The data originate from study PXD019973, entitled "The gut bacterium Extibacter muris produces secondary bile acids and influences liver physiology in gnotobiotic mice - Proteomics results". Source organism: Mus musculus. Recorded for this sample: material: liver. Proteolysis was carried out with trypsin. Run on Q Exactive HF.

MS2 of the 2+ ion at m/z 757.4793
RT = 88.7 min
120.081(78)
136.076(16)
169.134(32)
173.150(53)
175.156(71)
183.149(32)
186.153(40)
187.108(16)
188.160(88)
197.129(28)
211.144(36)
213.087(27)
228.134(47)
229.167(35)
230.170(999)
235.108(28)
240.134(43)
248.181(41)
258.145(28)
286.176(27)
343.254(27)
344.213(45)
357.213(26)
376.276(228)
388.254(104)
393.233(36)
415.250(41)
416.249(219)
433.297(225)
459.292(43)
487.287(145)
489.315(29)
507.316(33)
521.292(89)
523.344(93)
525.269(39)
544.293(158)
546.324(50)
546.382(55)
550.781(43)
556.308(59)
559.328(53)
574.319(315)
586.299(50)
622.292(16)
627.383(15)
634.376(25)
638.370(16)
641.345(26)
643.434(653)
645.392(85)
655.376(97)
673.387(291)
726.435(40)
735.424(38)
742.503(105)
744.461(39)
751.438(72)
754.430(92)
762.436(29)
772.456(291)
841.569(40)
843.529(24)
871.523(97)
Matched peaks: 376.276 -> y1 | 433.297 -> y2 | 546.382 -> y3 | 643.434 -> y4 | 742.503 -> y5 | 841.569 -> y6 | 416.249 -> b1 | 487.287 -> b2 | 574.319 -> b3 | 673.387 -> b4 | 772.456 -> b5 | 871.523 -> b6 | 556.308 -> b3-H2O | 655.376 -> b4-H2O | 388.254 -> a1 | 459.292 -> a2 | 546.324 -> a3 | 645.392 -> a4 | 744.461 -> a5 | 843.529 -> a6 | 169.134 -> int VP-CO | 183.149 -> int PL-CO | 187.108 -> int SV | 197.129 -> int VP | 211.144 -> int PL | 240.134 -> int ASV-H2O | 258.145 -> int ASV | 286.176 -> int SVV | 357.213 -> int ASVV | 230.170 -> whole tag
Candidate: (+229.16)-WASVVVPLGK(+229.16)
Certainty: 0.99
Lower-ranked matches: none
Chemical formula: C67[13C]8H122N14[15N]2O16 | Calculated mass: 1512.9434 Da | Explained intensity: 73% | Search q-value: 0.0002 | Order not shown by the fragments: none